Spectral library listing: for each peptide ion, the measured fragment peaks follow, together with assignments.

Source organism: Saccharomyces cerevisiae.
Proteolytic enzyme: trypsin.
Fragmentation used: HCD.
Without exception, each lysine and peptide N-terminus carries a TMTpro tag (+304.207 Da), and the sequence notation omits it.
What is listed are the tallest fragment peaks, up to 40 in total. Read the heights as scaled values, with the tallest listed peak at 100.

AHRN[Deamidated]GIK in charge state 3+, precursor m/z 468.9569
Peak: 175.1188 / 9; Peak: 178.3978 / 7; Peak: 212.1579 / 6;
Peak: 230.1699 / 12; Peak: 305.2144 / 9 tag ion; Peak: 314.1983 / 7;
Peak: 326.6964 / 8 b3-NH3++; Peak: 335.2095 / 10 b3++; Peak: 344.2149 / 55;
Peak: 356.7307 / 28; Peak: 376.2519 / 14 b1; Peak: 384.2098 / 9 b4-NH3++;
Peak: 392.7231 / 100 b4++; Peak: 451.3204 / 22 y1; Peak: 486.7813 / 9;
Peak: 513.3115 / 6 b2; Peak: 526.2870 / 5; Peak: 532.3038 / 5;
Peak: 613.8527 / 6; Peak: 621.4261 / 87 y3; Peak: 622.3656 / 19;
Peak: 622.8642 / 22; Peak: 623.3030 / 13; Peak: 624.3032 / 14;
Peak: 624.3701 / 20; Peak: 625.3729 / 23; Peak: 627.3135 / 11;
Peak: 629.3201 / 12; Peak: 630.3200 / 13; Peak: 687.4229 / 6;
Peak: 736.4532 / 11 y4; Peak: 784.4392 / 8 b4; Peak: 1080.5914 / 6;
Peak: 1082.5853 / 21; Peak: 1084.5831 / 18; Peak: 1090.6067 / 20;
Peak: 1092.6125 / 18; Peak: 1094.6200 / 21; Peak: 1096.6189 / 20;
Peak: 1118.6029 / 5
ID confidence: firm